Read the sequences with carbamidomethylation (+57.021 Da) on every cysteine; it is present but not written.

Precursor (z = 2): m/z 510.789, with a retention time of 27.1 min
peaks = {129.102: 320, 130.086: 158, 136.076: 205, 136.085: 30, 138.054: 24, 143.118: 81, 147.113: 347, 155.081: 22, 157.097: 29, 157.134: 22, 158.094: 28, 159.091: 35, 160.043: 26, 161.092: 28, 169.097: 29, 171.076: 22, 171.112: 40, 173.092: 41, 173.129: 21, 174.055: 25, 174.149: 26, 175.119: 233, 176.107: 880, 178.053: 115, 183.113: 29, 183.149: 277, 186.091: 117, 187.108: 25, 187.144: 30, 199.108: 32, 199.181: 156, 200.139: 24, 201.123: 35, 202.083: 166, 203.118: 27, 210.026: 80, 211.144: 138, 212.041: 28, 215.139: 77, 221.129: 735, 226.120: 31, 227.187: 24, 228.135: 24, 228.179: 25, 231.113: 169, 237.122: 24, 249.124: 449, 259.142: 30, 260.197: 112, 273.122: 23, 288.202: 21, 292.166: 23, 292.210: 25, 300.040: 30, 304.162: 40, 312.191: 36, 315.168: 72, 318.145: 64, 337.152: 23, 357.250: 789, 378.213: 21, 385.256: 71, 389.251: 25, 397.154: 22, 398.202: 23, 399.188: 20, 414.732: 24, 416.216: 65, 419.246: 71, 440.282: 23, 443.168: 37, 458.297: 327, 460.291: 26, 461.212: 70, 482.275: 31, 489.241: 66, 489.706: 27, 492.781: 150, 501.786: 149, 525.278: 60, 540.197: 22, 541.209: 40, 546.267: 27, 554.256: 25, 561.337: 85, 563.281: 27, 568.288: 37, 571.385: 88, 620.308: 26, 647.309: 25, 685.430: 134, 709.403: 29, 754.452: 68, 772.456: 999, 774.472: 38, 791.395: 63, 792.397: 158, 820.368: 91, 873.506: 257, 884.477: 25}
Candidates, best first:
- FTSNITPIK [0.99]
Modifications: none | Elemental formula: C47H77N11O14 | Calculated monoisotopic mass: 1019.5651 Da | Matched intensity: 60% | Backbone bonds with an ion: 8 of 8 | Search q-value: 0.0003 | From protein: WD40-like domain-containing protein (DDB_G0289701, Q54H52) | Location: 997-1005 | Taxon: Dictyostelium discoideum | Order not shown by the fragments: none
Peak annotations:
129.102	y1-H2O+
130.086	y1-NH3+
147.113	y1+
171.112	int(TP-CO)
183.149	int(PI-CO)
187.144	int(IT-CO)
199.108	int(TP)
200.139	int(NI-CO)
202.083	int(SN)
211.144	int(PI)
215.139	int(IT)
221.129	a2+
228.135	int(NI)
231.113	b2-H2O+
249.124	b2+
260.197	y2+
312.191	int(ITP)
315.168	int(SNI)
318.145	b3-H2O+
357.250	y3+
416.216	int(TSNI)
458.297	y4+
501.786	prec-H2O++
563.281	b5+
571.385	y5+
647.309	b6-NH3+
685.430	y6+
754.452	y7-H2O+
772.456	y7+
873.506	y8+

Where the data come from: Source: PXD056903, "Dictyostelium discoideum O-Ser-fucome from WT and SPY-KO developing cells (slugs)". This sample is of Dictyostelium discoideum origin. Experimental condition: strain: AX3; genotype: wild type; treatment: immunoprecipitation with anti-O-Ser-fucose antibody; extract: anti-FOS immunoprecipitate. Digestion enzyme: trypsin. Peptides were fragmented with HCD and the spectra were recorded on Q Exactive Plus.